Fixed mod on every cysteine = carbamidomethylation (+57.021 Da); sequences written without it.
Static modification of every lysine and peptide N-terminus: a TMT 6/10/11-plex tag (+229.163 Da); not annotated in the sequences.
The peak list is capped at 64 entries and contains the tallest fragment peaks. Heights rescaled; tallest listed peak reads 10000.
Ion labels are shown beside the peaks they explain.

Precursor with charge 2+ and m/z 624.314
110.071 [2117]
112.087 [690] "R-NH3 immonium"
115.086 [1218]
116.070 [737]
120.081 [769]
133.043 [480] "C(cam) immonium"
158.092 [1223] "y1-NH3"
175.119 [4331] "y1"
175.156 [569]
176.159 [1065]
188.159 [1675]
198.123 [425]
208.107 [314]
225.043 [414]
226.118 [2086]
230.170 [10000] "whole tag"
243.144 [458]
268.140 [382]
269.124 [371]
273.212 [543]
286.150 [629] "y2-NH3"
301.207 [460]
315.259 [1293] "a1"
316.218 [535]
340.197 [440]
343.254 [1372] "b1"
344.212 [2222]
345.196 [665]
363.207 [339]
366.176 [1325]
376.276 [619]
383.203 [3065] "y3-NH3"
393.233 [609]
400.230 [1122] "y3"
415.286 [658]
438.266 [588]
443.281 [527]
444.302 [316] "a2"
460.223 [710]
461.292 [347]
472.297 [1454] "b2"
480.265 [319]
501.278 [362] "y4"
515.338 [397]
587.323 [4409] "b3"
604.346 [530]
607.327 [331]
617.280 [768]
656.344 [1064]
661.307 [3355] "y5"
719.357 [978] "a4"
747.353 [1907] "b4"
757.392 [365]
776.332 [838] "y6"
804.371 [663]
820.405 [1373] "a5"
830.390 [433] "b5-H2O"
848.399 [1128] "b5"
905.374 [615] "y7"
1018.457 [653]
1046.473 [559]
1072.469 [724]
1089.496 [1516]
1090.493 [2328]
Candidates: {"LEDCTPQR": "99%"}
Elemental formula: C48[13C]4H87N14[15N]O18S
Calculated monoisotopic mass: 1246.6179 Da
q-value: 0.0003
From protein: Tetraspanin-6 (TSPAN6, O43657)
Protein positions: 180-187
Measured neutral mass: 1246.613 Da
Order not shown by the fragments: P6-Q7

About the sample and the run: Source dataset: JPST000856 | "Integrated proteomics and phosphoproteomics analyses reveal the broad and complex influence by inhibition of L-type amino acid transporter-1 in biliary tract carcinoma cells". Species sampled: Homo sapiens. The digestion used trypsin. Recorded on Q Exactive.